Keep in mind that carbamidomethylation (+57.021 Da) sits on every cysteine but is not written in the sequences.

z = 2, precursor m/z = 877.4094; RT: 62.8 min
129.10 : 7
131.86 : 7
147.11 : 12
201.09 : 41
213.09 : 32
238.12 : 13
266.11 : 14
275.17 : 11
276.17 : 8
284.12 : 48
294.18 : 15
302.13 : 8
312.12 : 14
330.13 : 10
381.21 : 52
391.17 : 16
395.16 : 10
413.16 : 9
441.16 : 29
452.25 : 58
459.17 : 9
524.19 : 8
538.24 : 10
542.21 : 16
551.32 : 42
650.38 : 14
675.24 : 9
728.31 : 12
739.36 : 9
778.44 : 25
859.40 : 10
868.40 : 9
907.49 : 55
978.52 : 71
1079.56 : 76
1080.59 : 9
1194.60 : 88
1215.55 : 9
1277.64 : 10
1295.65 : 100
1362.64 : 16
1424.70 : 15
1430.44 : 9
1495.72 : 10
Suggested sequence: ET[+27.9949]AETDTAEQVVASFK - uncertain, 50%; [+27.9949]-ETAETDTAEQVVASFK - outside chance, 5%
Marked peaks under the best match: 129.10 y1-H2O; 147.11 y1; 201.09 internal T[+27.9949]A; 276.17 y2-H2O; 294.18 y2; 302.13 a3; 312.12 b3-H2O; 330.13 b3; 381.21 y3; 441.16 b4-H2O; 452.25 y4; 459.17 b4; 542.21 b5-H2O; 551.32 y5; 650.38 y6; 675.24 b6; 739.36 y14-H2O^2+; 778.44 y7; 868.40 p-H2O^2+; 907.49 y8; 978.52 y9; 1079.56 y10; 1194.60 y11; 1277.64 y12-H2O; 1295.65 y12; 1424.70 y13; 1495.72 y14

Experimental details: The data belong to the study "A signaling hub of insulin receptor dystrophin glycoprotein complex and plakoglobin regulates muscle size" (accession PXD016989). Species sampled: Mus musculus. Sample details: extract: anion exchange (Resource Q) protein complex fraction, SDS-PAGE lane in-gel digest. For digestion, trypsin was used. Note that the data were acquired on Q Exactive with HCD fragmentation.